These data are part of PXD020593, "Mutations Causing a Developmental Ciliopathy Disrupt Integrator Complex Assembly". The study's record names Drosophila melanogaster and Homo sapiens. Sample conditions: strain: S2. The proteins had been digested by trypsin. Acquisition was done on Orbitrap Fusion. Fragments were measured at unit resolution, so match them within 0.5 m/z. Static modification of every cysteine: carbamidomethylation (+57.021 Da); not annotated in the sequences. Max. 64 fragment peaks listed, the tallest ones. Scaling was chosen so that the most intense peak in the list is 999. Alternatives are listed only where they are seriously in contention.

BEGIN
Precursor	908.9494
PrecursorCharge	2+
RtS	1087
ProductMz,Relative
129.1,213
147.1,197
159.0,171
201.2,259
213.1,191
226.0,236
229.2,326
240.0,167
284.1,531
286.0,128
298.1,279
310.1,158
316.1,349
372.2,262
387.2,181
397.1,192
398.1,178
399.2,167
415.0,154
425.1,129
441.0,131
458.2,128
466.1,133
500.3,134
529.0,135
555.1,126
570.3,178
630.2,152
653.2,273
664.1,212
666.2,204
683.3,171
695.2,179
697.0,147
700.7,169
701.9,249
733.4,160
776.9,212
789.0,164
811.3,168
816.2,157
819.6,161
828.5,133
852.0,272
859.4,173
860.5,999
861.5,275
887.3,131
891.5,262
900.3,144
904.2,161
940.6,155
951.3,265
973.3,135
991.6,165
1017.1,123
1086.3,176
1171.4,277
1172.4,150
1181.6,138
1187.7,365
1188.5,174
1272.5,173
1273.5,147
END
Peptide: VESVAGSTLLASSTDN[Deamidated]HK
Probability: 0.95
PTMs: deamidation on N16 | Calculated monoisotopic mass: 1815.8850 Da | Bonds covered: 11 of 17 | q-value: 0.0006 | Species: Drosophila melanogaster | Observed mass: 1815.884 Da | Residues whose order the peaks leave open: G6-S7, A11-N16
What each peak is: 860.5 [y8] | 284.1 [y2] | 1187.7 [y11] | 316.1 [b3] | 229.2 [b2] | 298.1 [b3-H2O] | 861.5 [y8 13C] | 201.2 [a2] | 129.1 [y1-H2O] | 666.2 [y13^2] | 147.1 [y1] | 397.1 [b4-H2O] | 387.2 [a4] | 1086.3 [y10] | 1188.5 [y11 13C] | 859.4 [y17^2] | 415.0 [b4] | 630.2 [b7] | 973.3 [y9] | 458.2 [a5]